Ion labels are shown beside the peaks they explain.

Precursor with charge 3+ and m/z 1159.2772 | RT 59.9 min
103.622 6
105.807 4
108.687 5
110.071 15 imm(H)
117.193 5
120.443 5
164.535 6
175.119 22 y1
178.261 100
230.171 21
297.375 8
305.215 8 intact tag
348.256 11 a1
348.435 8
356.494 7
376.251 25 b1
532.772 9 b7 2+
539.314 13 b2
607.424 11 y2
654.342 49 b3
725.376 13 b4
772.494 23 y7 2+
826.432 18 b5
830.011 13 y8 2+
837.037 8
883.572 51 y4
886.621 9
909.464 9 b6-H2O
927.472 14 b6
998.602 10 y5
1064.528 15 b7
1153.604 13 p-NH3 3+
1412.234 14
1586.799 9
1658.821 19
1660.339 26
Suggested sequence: [TMTpro]-AYDATTHFETTC[Carbamidomethyl]DDIK[TMTpro]DIYK[TMTpro]R
Certainty: 99%
Modifications: a TMTpro tag on the N-terminus, carbamidomethylation on C12, a TMTpro tag on K16 and a TMTpro tag on K20
Theoretical neutral mass: 3474.7911 Da
Share of listed intensity explained: 57%
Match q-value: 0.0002
Protein: Rab GDP dissociation inhibitor beta (Gdi2, Q61598)
Protein positions: 403-423
Measured neutral mass: 3474.810 Da
Residues the ladder does not order: F8-D13, I15-K16, I18-Y19

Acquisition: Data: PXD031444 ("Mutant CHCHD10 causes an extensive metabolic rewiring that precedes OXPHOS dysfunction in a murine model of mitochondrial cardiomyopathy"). Taxonomy: Mus musculus. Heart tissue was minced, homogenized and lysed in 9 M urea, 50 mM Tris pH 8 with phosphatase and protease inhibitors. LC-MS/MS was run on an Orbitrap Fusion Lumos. Sample details: material: heart. Digestion protease: trypsin. Measured on Orbitrap Fusion Lumos (HCD).